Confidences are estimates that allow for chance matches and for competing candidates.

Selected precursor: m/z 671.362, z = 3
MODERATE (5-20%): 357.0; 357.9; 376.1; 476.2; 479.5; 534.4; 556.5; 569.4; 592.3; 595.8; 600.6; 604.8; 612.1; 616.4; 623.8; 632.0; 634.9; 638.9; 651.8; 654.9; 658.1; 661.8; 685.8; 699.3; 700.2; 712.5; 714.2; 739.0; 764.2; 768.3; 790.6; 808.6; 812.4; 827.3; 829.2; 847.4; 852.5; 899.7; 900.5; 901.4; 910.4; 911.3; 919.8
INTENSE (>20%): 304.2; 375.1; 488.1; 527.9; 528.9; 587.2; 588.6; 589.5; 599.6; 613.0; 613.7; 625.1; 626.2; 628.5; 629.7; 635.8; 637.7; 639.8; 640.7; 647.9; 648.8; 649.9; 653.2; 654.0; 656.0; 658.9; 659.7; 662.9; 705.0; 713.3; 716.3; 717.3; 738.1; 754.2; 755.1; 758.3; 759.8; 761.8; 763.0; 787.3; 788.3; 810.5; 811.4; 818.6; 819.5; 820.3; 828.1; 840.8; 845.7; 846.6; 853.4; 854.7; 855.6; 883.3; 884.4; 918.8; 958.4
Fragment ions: y10 (958.4); y13^2 +LGP (613.7); b8 (787.3); b9 +L (900.5); b11^2 +GP (527.9); b13^2 +IG (613.0); b16^2 +HPG (758.3)
Interpretation: GEKGNPGFLGPIGHPGPVGPK (likely)

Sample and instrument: The protease used was trypsin. How were the ions fragmented? By CID. Fragment m/z values are accurate only to about 0.5.